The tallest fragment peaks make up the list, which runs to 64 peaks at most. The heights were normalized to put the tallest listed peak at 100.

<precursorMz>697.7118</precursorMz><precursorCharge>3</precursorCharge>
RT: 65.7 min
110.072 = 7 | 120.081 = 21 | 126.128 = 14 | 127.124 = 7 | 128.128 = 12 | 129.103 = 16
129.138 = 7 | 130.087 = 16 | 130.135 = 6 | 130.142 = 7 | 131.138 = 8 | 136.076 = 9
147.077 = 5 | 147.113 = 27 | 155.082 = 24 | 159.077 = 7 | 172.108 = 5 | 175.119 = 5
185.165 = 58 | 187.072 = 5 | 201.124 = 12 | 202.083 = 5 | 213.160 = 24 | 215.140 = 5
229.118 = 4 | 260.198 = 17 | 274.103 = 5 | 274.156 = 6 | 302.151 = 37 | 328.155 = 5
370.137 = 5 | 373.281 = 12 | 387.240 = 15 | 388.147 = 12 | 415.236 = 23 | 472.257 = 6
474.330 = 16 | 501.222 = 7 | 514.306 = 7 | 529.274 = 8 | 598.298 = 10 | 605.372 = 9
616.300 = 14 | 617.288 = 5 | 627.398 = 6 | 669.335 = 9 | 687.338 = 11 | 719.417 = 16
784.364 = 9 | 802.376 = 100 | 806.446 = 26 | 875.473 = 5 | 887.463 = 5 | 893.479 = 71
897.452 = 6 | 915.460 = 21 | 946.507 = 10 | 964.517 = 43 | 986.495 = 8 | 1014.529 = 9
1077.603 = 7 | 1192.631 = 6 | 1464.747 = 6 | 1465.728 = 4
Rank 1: VLPGFLGGSADLASSNMTLLK (0.90); or VIPGFLGGSADLASSNMTLLK (0.10)
I/L variants: identical fragment masses.
Modifications: none
Molecular formula: C93H155N23O29S
Calculated monoisotopic mass: 2090.1082 Da
Matched intensity: 61%
Bonds covered: 14 of 20
Order not fixed by the main ion series: V1-L2, P3-F5, G7-A10
Peak annotations (best match): 120.081: F immonium, 129.103: y(1)-H2O, 130.087: y(1)-NH3, 147.113: y(1), 155.082: internal PG, 159.077: internal SA, 185.165: a(2), 187.072: internal AD, 201.124: internal DL-CO, 202.083: internal SN, 213.160: b(2), 215.140: internal TL, 229.118: internal DL, 260.198: y(2), 274.103: internal SAD, 302.151: internal PGF, 373.281: y(3), 415.236: internal LPGF, 472.257: internal PGFLG, 474.330: y(4), 514.306: b(5), 605.372: y(5), 719.417: y(6), 806.446: y(7), 875.473: y(8)-H2O, 893.479: y(8), 946.507: y(9)-H2O, 964.517: y(9), 1014.529: b(11), 1077.603: y(10), 1192.631: y(11), 1464.747: y(15)

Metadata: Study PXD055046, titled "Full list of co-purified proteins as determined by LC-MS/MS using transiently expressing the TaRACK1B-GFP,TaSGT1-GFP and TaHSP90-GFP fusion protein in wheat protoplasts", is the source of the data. The sample derives from Triticum aestivum. Sample details: material: protoplasts; genotype: transient expression of TaSGT1-GFP; treatment: bait TaSGT1-GFP; time: 16 h after transfection; extract: immunoprecipitation eluate. The proteins underwent trypsin digestion. Fragmentation was carried out by HCD.